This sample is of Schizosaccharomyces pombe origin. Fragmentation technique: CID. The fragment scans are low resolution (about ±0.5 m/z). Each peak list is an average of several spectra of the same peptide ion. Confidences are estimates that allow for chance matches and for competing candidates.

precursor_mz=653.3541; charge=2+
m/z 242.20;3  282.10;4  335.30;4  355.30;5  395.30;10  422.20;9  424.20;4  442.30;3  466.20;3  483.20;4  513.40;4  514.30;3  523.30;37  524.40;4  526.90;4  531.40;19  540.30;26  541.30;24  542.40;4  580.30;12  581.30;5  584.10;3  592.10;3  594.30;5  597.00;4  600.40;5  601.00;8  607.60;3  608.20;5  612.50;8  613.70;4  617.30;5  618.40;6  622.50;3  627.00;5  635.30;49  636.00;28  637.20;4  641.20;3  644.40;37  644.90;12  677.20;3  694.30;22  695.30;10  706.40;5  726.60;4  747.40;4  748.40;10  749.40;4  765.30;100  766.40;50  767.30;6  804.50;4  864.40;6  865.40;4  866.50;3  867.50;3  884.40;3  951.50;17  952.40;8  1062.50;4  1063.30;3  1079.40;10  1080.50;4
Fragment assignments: 335.30 is y3 +STK, 422.20 is y4 +S, 580.30 is y6 +GT, 694.30 is y7 +N, 765.30 is y8 +A, 864.40 is y9 +V, 951.50 is y10 +S, 1079.40 is y11 +Q, 540.30 is y11++, 355.30 is b3 +IIQ, 442.30 is b4 +S, 541.30 is b5 +V, 612.50 is b6 +A, 884.40 is b9 +NGT, 677.20 is y7-NH3, 747.40 is y8-H2O, 748.40 is y8-NH3, 1062.50 is y11-NH3, 531.40 is y11-H2O++, 424.20 is b4-H2O, 594.30 is b6-H2O, 513.40 is a5, 523.30 is y5 or b5-H2O, 644.40 is precursor-H2O++, 542.40 is b5 isotope, 581.30 is y6 isotope, 695.30 is y7 isotope, 749.40 is y8-NH3 isotope, 766.40 is y8 isotope, 865.40 is y9 isotope, 952.40 is y10 isotope, 1063.30 is y11-NH3 isotope, 1080.50 is y11 isotope
Putative peptide: IIQSVANGTSSTK
Confidence: very strong, 99%
Modifications: none; Backbone bonds with an ion: 8 of 12; Order taken from the database: G8-T9, S11-K13